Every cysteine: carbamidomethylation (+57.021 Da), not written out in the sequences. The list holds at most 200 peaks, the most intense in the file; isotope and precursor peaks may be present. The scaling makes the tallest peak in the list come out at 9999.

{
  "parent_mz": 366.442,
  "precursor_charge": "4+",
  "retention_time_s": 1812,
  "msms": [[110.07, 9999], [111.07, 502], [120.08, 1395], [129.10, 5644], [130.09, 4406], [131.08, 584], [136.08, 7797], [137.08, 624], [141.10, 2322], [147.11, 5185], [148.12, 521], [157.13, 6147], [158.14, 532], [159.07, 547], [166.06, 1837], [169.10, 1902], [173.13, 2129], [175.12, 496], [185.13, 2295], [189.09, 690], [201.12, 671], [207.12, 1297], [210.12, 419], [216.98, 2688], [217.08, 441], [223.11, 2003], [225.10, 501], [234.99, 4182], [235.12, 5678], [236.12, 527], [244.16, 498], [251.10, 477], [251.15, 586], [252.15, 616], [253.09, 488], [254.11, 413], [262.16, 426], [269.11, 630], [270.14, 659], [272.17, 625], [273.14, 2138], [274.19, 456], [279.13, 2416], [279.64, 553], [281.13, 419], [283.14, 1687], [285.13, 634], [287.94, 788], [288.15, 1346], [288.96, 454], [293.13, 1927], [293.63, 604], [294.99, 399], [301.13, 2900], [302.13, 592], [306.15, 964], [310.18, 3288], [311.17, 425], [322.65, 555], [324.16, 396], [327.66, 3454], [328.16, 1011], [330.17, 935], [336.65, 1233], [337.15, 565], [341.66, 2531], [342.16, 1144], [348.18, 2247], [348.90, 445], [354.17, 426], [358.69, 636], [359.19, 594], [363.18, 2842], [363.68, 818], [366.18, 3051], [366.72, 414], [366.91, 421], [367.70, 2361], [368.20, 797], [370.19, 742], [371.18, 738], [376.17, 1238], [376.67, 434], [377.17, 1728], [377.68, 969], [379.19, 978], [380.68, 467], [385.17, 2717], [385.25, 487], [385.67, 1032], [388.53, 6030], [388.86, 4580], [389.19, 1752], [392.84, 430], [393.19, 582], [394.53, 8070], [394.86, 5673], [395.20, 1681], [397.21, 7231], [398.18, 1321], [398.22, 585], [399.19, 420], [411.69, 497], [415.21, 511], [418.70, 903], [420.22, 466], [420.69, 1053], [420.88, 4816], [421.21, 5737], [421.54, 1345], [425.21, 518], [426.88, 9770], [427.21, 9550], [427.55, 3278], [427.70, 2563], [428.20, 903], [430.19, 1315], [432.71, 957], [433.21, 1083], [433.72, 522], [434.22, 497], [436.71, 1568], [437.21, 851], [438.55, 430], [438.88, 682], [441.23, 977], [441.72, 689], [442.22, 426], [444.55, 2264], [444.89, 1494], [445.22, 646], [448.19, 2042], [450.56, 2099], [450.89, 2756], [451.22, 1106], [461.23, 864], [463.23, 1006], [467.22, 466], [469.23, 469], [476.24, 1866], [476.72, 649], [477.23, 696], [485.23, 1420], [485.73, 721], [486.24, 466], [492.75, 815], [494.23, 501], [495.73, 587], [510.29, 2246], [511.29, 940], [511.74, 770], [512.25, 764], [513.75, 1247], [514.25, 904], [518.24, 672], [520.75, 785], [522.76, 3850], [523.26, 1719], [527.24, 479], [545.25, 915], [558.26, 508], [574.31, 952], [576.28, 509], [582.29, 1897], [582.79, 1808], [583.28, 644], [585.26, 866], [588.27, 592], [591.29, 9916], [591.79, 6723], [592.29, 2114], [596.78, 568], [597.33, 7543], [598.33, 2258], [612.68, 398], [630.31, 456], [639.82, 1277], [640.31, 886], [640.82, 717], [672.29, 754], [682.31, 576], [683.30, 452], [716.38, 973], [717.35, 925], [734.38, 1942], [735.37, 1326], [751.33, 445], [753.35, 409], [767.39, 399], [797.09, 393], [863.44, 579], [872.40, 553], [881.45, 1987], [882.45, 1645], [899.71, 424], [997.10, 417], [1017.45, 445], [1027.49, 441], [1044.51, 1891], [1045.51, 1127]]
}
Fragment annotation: [(147.11, "y(1)"), (310.18, "y(2)"), (397.21, "y(3)"), (510.29, "y(4)"), (597.33, "y(5)"), (734.38, "y(6)"), (881.45, "y(7)"), (441.23, "y(7) 2+"), (1044.51, "y(8)"), (522.76, "y(8) 2+"), (591.29, "y(9) 2+"), (394.53, "y(9) 3+"), (639.82, "y(10) 2+"), (426.88, "y(10) 3+"), (450.56, "y(11) 3+"), (185.13, "b(2)"), (210.12, "b(4) 2+"), (477.23, "b(8) 2+"), (129.10, "y(1)-H2O"), (130.09, "y(1)-NH3"), (716.38, "y(6)-H2O"), (358.69, "y(6)-H2O 2+"), (863.44, "y(7)-H2O"), (432.71, "y(7)-NH3 2+"), (1027.49, "y(8)-NH3"), (513.75, "y(8)-H2O 2+"), (582.29, "y(9)-H2O 2+"), (157.13, "a(2)"), (141.10, "internal AP-CO"), (169.10, "internal AP"), (173.13, "internal SI-CO"), (201.12, "internal SI"), (207.12, "internal PH-CO"), (223.11, "internal SY-CO"), (225.10, "internal HS"), (235.12, "internal PH"), (251.10, "internal SY"), (273.14, "internal HY-CO"), (285.13, "internal FH"), (301.13, "internal HY"), (306.15, "internal APH"), (398.18, "internal PHY"), (425.21, "internal HSIS"), (545.25, "internal PHYF"), (585.26, "internal HYFH"), (682.31, "internal PHYFH"), (110.07, "imm(H)"), (120.08, "imm(F)"), (136.08, "imm(Y)"), (111.07, "imm(H) 13C"), (137.08, "imm(Y) 13C"), (148.12, "y(1) 13C"), (158.14, "a(2) 13C"), (236.12, "internal PH 13C"), (302.13, "internal HY 13C"), (359.19, "y(6)-H2O 2+ 13C"), (394.86, "y(9) 3+ 13C"), (395.20, "y(9) 3+ 13C2"), (427.21, "y(10) 3+ 13C"), (427.55, "y(10) 3+ 13C2"), (450.89, "y(11) 3+ 13C"), (451.22, "y(11) 3+ 13C2"), (511.29, "y(4) 13C"), (514.25, "y(8)-H2O 2+ 13C"), (523.26, "y(8) 2+ 13C"), (582.79, "y(9)-H2O 2+ 13C"), (591.79, "y(9) 2+ 13C"), (592.29, "y(9) 2+ 13C2"), (598.33, "y(5) 13C"), (640.31, "y(10) 2+ 13C"), (640.82, "y(10) 2+ 13C2"), (683.30, "internal PHYFH 13C")]
Rank 1: LAPHYFHSISYK (almost certain)
Modified residues: none
Elemental formula: C71H99N17O17
Bonds covered: 11 of 11
Residues the ladder does not order: none

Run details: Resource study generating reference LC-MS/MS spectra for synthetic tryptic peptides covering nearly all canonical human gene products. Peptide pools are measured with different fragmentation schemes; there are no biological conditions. Sample conditions: run type: standard. For these spectra the fragmentation method was HCD. Source: synthetic peptides.